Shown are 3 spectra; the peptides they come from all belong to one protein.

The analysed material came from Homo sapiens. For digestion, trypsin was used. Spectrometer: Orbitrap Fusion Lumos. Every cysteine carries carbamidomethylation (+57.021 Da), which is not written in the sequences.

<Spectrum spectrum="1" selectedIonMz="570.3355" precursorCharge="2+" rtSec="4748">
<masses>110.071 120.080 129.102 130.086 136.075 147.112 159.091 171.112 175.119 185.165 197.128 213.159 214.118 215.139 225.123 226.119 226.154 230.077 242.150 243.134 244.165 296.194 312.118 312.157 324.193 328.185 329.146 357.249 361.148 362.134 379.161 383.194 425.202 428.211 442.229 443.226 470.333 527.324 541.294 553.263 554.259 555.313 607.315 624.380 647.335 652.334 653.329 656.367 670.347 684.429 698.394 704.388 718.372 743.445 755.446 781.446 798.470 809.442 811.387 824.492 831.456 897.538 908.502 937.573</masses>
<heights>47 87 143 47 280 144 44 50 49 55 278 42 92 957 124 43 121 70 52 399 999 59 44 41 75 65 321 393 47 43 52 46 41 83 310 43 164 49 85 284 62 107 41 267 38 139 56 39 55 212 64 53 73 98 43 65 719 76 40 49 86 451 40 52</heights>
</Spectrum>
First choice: ELVNDVILPK (confidence 99%)
Ion assignments: y1-18 (129.102) | y1-17 (130.086) | y1 (147.112) | int. LV-28 (185.165) | int. LV (213.159) | int. VN (214.118) | a2 (215.139) | b2-18 (225.123) | y2-18 (226.154) | int. ND (230.077) | b2 (243.134) | y2 (244.165) | b3-18 (324.193) | int. DVI (328.185) | int. VND (329.146) | y3 (357.249) | int. VNDV (428.211) | int. LVND (442.229) | y4 (470.333) | b5-18 (553.263) | b6-18 (652.334) | y6 (684.429) | y7-17 (781.446) | y7 (798.470) | y8 (897.538)

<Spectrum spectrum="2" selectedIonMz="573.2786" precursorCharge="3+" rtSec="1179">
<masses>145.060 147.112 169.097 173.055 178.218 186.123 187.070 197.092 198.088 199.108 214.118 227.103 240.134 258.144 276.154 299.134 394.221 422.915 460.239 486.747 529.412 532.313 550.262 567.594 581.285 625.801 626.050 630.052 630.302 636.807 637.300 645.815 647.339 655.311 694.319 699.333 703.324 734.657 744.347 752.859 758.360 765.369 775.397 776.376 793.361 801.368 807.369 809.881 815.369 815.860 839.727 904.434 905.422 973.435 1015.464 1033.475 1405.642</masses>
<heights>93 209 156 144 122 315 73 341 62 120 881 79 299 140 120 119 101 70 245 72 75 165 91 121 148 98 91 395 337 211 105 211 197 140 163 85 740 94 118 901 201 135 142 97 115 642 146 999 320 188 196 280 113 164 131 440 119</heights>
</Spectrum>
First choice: VNVDEKEEQDQKEK (confidence 99%)
Ion assignments: y1 (147.112) | a2 (186.123) | b2-17 (197.092) | b2 (214.118) | y2-18 (258.144) | y2 (276.154) | y4 (532.313) | p-17(3+) (567.594) | y9(2+) (581.285) | y5-17 (630.302) | y10-18(2+) (636.807) | y10-17(2+) (637.300) | y10(2+) (645.815) | y5 (647.339) | y11-18(2+) (694.319) | y11(2+) (703.324) | y12-17(2+) (744.347) | y12(2+) (752.859) | y6-17 (758.360) | y6 (775.397) | y13-17(2+) (801.368) | y13(2+) (809.881) | y7 (904.434) | y8-18 (1015.464) | y8 (1033.475) | y11 (1405.642)

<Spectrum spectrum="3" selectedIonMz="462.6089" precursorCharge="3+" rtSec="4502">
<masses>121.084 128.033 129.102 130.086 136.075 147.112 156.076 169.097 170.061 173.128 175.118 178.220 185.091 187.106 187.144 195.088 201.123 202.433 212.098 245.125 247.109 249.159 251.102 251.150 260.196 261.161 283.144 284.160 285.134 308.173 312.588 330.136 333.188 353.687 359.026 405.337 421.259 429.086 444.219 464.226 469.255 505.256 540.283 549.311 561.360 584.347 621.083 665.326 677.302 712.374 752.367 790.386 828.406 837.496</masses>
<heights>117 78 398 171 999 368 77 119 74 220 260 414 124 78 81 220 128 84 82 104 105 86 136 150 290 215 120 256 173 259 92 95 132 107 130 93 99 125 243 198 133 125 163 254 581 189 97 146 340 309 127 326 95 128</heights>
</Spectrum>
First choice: IGHIQYLSTIIK (confidence 99%)
Ion assignments: y1-18 (129.102) | y1-17 (130.086) | imm Y (136.075) | y1 (147.112) | y3(2+) (187.144) | y2 (260.196) | b3 (308.173) | b4 (421.259) | b5 (549.311) | y5 (561.360) | b6 (712.374) | y7 (837.496)

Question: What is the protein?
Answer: Neurobeachin-like protein 1 (NBEAL1, Q6ZS30).